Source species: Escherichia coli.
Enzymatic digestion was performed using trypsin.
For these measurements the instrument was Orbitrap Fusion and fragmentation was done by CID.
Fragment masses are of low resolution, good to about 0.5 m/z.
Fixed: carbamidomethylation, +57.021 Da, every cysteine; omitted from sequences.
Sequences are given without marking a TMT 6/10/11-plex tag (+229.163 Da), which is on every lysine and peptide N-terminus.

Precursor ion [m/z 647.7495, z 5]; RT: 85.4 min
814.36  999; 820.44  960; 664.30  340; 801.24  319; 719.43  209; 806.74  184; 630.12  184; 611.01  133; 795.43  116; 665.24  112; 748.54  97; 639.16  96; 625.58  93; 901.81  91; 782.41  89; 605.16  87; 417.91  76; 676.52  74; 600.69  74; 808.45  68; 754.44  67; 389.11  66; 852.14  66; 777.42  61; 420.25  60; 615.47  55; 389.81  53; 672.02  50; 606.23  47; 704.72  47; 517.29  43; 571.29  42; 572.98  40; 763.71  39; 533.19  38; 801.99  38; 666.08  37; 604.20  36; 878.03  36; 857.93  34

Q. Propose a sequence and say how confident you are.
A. VMGFIGGTSDRPAPISDKEVDAIMNR
Probability: 99%

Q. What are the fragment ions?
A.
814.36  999 none; 820.44  960 y21(3+); 664.30  340 b4; 801.24  319 y20(3+); 719.43  209 y6; 806.74  184 b19(3+); 630.12  184 none; 611.01  133 none; 795.43  116 none; 665.24  112 b4 iso1; 748.54  97 y18(3+); 639.16  96 none; 625.58  93 none; 901.81  91 b22(3+); 782.41  89 y19(3+); 605.16  87 none; 417.91  76 none; 676.52  74 none; 600.69  74 none; 808.45  68 b14(2+); 754.44  67 none; 389.11  66 none; 852.14  66 none; 777.42  61 b5; 420.25  60 y3; 615.47  55 none; 389.81  53 none; 672.02  50 none; 606.23  47 none; 704.72  47 none; 517.29  43 b3; 571.29  42 none; 572.98  40 none; 763.71  39 none; 533.19  38 y4; 801.99  38 none; 666.08  37 none; 604.20  36 y5; 878.03  36 none; 857.93  34 none

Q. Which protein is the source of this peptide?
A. Transcription termination/antitermination protein NusG (nusG, P0AFG1), residues 89 to 114.

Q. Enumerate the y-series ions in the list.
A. y3, y4, y5, y6, y18, y19, y20 and y21.

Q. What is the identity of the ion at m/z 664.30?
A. m/z 664.30 is identified as b4, representing the first 4 residues (VMGF), charge 1+.